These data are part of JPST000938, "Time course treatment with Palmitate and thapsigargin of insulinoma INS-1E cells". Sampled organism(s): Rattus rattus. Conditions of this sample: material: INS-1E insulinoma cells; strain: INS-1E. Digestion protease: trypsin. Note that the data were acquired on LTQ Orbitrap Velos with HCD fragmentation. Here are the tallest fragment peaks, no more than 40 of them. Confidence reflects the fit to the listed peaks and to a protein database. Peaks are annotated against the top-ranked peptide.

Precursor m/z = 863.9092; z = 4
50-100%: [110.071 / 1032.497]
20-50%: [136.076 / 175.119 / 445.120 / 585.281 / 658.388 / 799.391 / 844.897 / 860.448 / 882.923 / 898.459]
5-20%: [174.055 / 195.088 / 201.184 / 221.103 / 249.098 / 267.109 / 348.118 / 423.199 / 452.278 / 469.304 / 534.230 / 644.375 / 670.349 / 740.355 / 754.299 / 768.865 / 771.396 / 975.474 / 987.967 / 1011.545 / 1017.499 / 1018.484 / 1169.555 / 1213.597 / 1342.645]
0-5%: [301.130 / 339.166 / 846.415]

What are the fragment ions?
175.119 y1, 658.388 y5, 860.448 y7, 975.474 y8, 1032.497 y9, 1169.555 y10, 585.281 y10++, 844.897 y15++, 452.278 b1, 670.349 b2, 799.391 b3, 898.459 b4, 1011.545 b5, 1213.597 b7, 1342.645 b8, 740.355 b9++, 768.865 b10++, 882.923 b12++, 771.396 a3, 195.088 int HG, 249.098 int EH-H2O, 267.109 int EH, 301.130 int YH, 348.118 int W(+31.99)E, 423.199 int HGID, 110.071 immonium H, 136.076 immonium Y

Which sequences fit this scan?
(+304.21)-FW(+31.99)EVISDEHGIDPTGTYHGDSDLQLER
ID confidence: very likely, 90%

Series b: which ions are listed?
b1, b2, b3, b4, b5, b7, b8, b9, b10 and b12.